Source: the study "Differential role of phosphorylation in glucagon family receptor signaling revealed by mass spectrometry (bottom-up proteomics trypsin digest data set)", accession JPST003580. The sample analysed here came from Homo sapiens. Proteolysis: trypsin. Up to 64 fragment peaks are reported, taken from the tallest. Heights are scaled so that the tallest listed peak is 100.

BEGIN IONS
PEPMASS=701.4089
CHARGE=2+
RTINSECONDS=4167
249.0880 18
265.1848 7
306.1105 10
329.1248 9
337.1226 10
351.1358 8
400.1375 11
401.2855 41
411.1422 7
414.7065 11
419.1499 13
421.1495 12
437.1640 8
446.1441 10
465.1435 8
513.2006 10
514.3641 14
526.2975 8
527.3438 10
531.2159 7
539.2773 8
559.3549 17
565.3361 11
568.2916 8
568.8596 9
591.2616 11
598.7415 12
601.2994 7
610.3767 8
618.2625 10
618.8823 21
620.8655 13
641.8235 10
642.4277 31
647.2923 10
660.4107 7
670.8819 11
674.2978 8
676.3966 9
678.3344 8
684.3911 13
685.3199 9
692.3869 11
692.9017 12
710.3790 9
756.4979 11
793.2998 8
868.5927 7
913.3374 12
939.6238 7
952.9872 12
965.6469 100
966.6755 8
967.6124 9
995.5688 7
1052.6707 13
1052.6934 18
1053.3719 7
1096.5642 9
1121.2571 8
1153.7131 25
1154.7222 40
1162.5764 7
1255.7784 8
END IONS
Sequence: M[Oxidation]TTSPILQLLLR
Conf.: 99%
PTMs: oxidation on M1; Molecular formula: C62H112N16O18S; Monoisotopic mass: 1400.8061 Da; Share of listed intensity explained: 39%; Backbone bonds with an ion: 8 of 11; Protein match: Gastric inhibitory polypeptide receptor (GIPR, P48546); Residues: 1-12; Protein's organism: Homo sapiens
Assignments:
ion	m/z
b2	249.09
y3	401.29
b4-H2O	419.15
b4	437.16
y4	514.36
y10-NH3^2	568.86
y11-H2O^2	618.88
y5	642.43
b6	647.29
precursor-NH3^2	692.90
y7	868.59
y8	965.65
y9	1052.69
y10	1153.71